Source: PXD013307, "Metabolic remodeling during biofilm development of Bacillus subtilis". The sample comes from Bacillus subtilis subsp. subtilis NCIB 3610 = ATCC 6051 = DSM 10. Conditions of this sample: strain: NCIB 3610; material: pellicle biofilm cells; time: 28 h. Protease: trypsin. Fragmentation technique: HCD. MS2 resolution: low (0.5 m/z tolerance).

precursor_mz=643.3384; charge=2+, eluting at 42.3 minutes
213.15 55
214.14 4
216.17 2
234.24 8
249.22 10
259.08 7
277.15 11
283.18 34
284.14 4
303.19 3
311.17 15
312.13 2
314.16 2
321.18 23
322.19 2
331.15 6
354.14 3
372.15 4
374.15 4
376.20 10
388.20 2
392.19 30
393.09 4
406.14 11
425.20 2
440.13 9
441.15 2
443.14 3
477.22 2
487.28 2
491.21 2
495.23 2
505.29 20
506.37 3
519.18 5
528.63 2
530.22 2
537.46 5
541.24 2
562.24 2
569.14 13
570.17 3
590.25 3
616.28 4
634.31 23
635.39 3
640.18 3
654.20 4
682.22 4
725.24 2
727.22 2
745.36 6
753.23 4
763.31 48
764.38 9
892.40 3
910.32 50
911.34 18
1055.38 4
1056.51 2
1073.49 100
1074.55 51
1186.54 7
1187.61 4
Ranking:
#1 VIYFEEIASSK | near certain
Elemental formula: C60H92N12O19 | Precursor error: +1.6 ppm | Matched intensity: 67% | Protein: High-affinity zinc uptake system protein ZnuA (znuA, O34966) | Organism: Bacillus subtilis | Stretches of unproven order: E5-I7, S10-K11
Explained peaks: y2 at 234.24 | y3 at 321.18 | y4 at 392.19 | y7 at 763.31 | y8 at 910.32 | y9 at 1073.49 | y10 at 1186.54 | b2 at 213.15 | b3 at 376.20 | y2-18 at 216.17 | y3-18 at 303.19 | y4-18 at 374.15 | y5-18 at 487.28 | y6-18 at 616.28 | y7-18 at 745.36 | y8-18 at 892.40 | a4 at 495.23 | y5 or b4-18 at 505.29 | y4 iso1 at 393.09 | y7 iso1 at 764.38 | y8 iso1 at 911.34 | y9 iso1 at 1074.55 | y10 iso1 at 1187.61